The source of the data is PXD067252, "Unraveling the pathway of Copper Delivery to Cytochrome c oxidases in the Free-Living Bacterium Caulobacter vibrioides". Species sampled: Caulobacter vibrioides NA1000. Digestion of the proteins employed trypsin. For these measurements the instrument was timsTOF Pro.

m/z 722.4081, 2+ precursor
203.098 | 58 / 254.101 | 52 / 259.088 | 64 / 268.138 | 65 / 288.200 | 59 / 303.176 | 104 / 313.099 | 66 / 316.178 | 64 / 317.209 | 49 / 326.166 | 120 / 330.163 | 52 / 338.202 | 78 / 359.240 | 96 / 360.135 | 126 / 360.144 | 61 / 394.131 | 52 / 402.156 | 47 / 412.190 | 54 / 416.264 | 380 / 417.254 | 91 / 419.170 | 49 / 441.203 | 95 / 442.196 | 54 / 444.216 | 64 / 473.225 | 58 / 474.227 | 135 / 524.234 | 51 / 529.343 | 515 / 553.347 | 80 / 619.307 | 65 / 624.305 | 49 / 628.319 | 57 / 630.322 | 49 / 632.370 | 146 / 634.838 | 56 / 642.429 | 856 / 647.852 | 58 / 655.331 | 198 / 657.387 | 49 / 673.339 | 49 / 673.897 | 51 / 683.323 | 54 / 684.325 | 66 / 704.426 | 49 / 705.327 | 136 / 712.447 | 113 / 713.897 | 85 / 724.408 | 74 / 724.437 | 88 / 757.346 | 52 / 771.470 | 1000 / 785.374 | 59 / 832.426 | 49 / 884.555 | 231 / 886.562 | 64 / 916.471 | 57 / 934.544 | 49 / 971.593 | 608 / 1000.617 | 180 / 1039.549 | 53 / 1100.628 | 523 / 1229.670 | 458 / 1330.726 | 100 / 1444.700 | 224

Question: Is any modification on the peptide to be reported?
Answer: No modifications to list.

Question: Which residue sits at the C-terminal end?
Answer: Arginine (R).

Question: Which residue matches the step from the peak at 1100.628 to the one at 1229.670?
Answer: The residue mass of glutamate (E) is 129.043, which matches the gap of 129.042.

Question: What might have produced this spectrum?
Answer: LTEESLELLLQR (confidence 0.99)

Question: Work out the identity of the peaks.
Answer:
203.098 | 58 [?] / 254.101 | 52 [?] / 259.088 | 64 [?] / 268.138 | 65 [?] / 288.200 | 59 [?] / 303.176 | 104 [y2] / 313.099 | 66 [?] / 316.178 | 64 [?] / 317.209 | 49 [?] / 326.166 | 120 [b3-H2O] / 330.163 | 52 [int ESL] / 338.202 | 78 [?] / 359.240 | 96 [?] / 360.135 | 126 [?] / 360.144 | 61 [?] / 394.131 | 52 [?] / 402.156 | 47 [?] / 412.190 | 54 [?] / 416.264 | 380 [y3] / 417.254 | 91 [?] / 419.170 | 49 [?] / 441.203 | 95 [?] / 442.196 | 54 [?] / 444.216 | 64 [?] / 473.225 | 58 [b4] / 474.227 | 135 [?] / 524.234 | 51 [?] / 529.343 | 515 [y4] / 553.347 | 80 [?] / 619.307 | 65 [?] / 624.305 | 49 [?] / 628.319 | 57 [?] / 630.322 | 49 [?] / 632.370 | 146 [?] / 634.838 | 56 [?] / 642.429 | 856 [y5] / 647.852 | 58 [?] / 655.331 | 198 [b6-H2O] / 657.387 | 49 [?] / 673.339 | 49 [b6] / 673.897 | 51 [?] / 683.323 | 54 [?] / 684.325 | 66 [?] / 704.426 | 49 [?] / 705.327 | 136 [?] / 712.447 | 113 [?] / 713.897 | 85 [precursor-NH3++] / 724.408 | 74 [?] / 724.437 | 88 [?] / 757.346 | 52 [?] / 771.470 | 1000 [y6] / 785.374 | 59 [?] / 832.426 | 49 [?] / 884.555 | 231 [y7] / 886.562 | 64 [?] / 916.471 | 57 [?] / 934.544 | 49 [?] / 971.593 | 608 [y8] / 1000.617 | 180 [?] / 1039.549 | 53 [?] / 1100.628 | 523 [y9] / 1229.670 | 458 [y10] / 1330.726 | 100 [y11] / 1444.700 | 224 [?]

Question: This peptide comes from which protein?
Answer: Replication-associated recombination protein A (CCNA_01342, A0A0H3C719), residues 167 to 178.

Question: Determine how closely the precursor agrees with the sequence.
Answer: That is an error of +2.5 ppm, since the calculated m/z is 722.4063.

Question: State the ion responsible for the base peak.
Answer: The identity of the m/z 771.470 peak is y6: the last 6 residues (ELLLQR), charge 1+.

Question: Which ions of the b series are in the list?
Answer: b4 and b6.